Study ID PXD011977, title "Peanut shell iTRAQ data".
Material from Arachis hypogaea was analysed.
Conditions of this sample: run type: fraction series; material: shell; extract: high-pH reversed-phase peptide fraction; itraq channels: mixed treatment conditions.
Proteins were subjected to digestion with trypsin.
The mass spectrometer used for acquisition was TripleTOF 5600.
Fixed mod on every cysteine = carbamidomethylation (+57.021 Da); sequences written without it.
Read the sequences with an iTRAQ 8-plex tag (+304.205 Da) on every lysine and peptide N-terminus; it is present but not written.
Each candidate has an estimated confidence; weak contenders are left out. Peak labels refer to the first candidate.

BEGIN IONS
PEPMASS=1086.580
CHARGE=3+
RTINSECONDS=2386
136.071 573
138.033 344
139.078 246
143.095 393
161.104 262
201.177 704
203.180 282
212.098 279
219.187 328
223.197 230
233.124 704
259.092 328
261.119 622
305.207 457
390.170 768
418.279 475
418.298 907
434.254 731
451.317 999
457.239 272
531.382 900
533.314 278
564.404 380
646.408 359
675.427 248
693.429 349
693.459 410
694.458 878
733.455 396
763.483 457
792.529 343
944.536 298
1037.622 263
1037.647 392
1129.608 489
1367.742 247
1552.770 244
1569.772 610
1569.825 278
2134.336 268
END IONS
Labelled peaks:
| m/z | ion |
|---|---|
| 451.32 | y1 |
| 434.25 | b1 |
| 646.41 | b3 |
| 944.54 | b6 |
Putative IDs:
* EVISPNVFNMDLWEQSGHAANYK (prob. 60%)
* something else (prob. 40%)
Observed mass: 3256.718 Da